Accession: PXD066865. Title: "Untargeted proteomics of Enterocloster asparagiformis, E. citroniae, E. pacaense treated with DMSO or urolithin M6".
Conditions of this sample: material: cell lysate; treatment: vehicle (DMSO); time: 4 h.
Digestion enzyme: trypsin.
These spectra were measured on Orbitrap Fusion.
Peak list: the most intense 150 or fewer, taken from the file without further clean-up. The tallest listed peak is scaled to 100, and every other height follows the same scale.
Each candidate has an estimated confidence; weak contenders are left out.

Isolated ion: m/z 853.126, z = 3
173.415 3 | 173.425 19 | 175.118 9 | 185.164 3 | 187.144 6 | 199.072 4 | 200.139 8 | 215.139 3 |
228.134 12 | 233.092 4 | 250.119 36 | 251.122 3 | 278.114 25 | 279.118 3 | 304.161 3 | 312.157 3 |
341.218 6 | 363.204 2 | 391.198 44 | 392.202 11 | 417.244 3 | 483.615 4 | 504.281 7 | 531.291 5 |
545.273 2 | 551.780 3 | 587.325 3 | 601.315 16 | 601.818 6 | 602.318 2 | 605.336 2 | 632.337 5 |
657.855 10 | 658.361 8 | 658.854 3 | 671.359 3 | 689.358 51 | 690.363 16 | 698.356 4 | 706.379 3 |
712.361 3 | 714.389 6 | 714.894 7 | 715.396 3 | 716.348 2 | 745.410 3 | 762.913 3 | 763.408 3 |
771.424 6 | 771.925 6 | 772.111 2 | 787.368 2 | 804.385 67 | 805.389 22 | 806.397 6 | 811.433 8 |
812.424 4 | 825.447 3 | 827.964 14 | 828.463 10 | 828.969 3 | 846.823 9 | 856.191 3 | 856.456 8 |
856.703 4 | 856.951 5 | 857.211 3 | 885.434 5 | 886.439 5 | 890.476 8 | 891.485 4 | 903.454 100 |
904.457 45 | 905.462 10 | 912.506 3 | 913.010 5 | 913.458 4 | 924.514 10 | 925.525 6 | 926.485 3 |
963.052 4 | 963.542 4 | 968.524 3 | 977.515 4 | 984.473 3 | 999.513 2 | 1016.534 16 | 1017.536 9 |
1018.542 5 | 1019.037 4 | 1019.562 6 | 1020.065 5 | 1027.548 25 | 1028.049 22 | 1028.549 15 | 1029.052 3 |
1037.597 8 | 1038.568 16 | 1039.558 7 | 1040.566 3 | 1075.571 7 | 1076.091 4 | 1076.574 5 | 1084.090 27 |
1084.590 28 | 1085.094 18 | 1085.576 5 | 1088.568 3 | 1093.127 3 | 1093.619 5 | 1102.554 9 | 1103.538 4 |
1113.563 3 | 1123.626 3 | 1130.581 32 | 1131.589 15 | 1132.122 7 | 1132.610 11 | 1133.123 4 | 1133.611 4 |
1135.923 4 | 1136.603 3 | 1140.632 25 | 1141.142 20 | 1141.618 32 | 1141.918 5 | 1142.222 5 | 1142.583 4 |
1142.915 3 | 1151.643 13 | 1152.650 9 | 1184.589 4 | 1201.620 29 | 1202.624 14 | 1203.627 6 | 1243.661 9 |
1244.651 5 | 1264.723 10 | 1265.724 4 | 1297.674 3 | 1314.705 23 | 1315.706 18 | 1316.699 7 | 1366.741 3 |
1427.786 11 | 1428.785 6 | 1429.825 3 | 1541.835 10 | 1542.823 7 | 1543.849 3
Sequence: NYLITERPDVILNIVDGTNLER
Confidence: 99%
Next best: none in contention
PTMs: none
Chemical formula: C112H185N31O37
Theoretical neutral mass: 2556.3548 Da
Backbone bonds with an ion: 19 of 21
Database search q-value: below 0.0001
Taxon: [Clostridium] asparagiforme
Order taken from the database: N1-Y2, P8-D9
Assignments: 175.118 (y1); 304.161 (y2); 417.244 (y3); 531.291 (y4); 632.337 (y5); 689.358 (y6); 804.385 (y7); 903.454 (y8); 1016.534 (y9); 1130.581 (y10); 1243.661 (y11); 912.506 (y16^2+); 1027.548 (y18^2+); 1084.090 (y19^2+); 1140.632 (y20^2+); 278.114 (b2); 391.198 (b3); 504.281 (b4); 605.336 (b5); 890.476 (b7); 1102.554 (b9); 551.780 (b9^2+); 1201.620 (b10); 601.315 (b10^2+); 1314.705 (b11); 657.855 (b11^2+); 1427.786 (b12); 1541.835 (b13); 771.424 (b13^2+); 827.964 (b14^2+); 999.513 (y9-NH3); 1113.563 (y10-NH3); 825.447 (y15-H2O^2+); 1075.571 (y19-NH3^2+); 1132.122 (y20-NH3^2+); 587.325 (b5-H2O); 1184.589 (b10-NH3); 1297.674 (b11-NH3); 762.913 (b13-NH3^2+); 250.119 (a2); 363.204 (a3); 187.144 (int IT-CO); 200.139 (int LN-CO); 215.139 (int IT); 228.134 (int LN); 312.157 (int PDV); 341.218 (int ILN); 251.122 (a2 M+1); 279.118 (b2 M+1); 392.202 (b3 M+1); 601.818 (b10^2+ M+1); 602.318 (b10^2+ M+2); 658.361 (b11^2+ M+1); 690.363 (y6 M+1); 771.925 (b13^2+ M+1); 805.389 (y7 M+1); 806.397 (y7 M+2); 828.463 (b14^2+ M+1); 828.969 (b14^2+ M+2); 891.485 (b7 M+1); 904.457 (y8 M+1); 905.462 (y8 M+2); 913.010 (y16^2+ M+1); 1017.536 (y9 M+1); 1018.542 (y9 M+2); 1028.049 (y18^2+ M+1); 1028.549 (y18^2+ M+2); 1029.052 (y18^2+ M+3); 1084.590 (y19^2+ M+1); 1085.094 (y19^2+ M+2); 1131.589 (y10 M+1); 1141.142 (y20^2+ M+1); 1202.624 (b10 M+1); 1203.627 (b10 M+2); 1315.706 (b11 M+1); 1316.699 (b11 M+2); 1428.785 (b12 M+1)